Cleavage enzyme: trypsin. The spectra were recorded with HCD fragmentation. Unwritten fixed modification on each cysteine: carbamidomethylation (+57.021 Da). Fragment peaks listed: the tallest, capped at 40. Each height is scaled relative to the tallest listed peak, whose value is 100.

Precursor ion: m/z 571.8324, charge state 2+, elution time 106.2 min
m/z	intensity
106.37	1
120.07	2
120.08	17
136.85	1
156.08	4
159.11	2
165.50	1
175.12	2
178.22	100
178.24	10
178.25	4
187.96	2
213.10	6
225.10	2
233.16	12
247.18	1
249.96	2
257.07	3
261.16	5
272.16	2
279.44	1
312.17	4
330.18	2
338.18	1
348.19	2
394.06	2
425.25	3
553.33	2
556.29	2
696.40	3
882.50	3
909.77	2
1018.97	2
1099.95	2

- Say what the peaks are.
  120.08 (immonium F); 233.16 (a2); 213.10 (y2); 261.16 (b2); 312.17 (y3); 156.08 (y1); 425.25 (y4); 882.50 (y9); 696.40 (y7); 330.18 (b3-H2O); 348.19 (b3); 272.16 (internal GTI)

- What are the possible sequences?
  FLSVGTILVGH
Match probability: 99%

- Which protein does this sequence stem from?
  Small RNA degrading nuclease 3 (SDN3, Q8RXK2), residues 218 to 228 (not unique: other genes encoding it, 1).

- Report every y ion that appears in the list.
  y1, y2, y3, y4, y7 and y9.